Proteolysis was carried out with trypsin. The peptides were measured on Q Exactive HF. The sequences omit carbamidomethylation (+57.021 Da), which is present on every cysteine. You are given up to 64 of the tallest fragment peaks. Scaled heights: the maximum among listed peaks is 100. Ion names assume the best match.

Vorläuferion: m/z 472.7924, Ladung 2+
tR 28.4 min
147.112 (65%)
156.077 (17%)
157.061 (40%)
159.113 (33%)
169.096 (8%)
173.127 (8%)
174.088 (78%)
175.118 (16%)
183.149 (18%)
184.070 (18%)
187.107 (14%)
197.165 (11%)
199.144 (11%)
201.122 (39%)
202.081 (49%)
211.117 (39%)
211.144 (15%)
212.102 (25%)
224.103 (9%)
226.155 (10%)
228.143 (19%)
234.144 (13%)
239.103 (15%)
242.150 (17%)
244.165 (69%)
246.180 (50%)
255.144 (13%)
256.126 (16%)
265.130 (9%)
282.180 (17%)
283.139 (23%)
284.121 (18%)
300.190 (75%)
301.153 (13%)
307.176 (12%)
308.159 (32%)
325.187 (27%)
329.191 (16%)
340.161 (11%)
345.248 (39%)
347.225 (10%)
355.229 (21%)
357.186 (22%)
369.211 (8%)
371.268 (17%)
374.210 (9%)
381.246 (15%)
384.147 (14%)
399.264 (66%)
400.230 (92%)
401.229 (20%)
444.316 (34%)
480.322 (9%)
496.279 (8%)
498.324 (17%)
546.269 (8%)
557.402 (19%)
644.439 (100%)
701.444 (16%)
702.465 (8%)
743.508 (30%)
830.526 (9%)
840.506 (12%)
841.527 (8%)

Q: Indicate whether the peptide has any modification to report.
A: No, nothing to report.

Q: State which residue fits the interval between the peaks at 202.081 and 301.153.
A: A gap of 99.072 fits valine (V), residue mass 99.068.

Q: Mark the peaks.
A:
ion	m/z
y1+	147.112
y2+	246.180
y3+	345.248
y4+	444.316
y5+	557.402
y6+	644.439
y7+	743.508
y8+	830.526
b2+	202.081
b3+	301.153
b2-H2O+	184.070
b3-H2O+	283.139
b3-NH3+	284.121
a2+	174.088
internal VSL-H2O	282.180
internal VSL	300.190

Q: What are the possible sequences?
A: NSVSLVVVK, probability 0.99

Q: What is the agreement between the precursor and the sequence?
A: Calculated m/z 472.7924 implies an error of 0.0 ppm.

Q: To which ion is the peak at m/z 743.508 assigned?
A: m/z 743.508 represents y7+, namely the last 7 residues (VSLVVVK), charge 1+.

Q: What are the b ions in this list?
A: b2 and b3.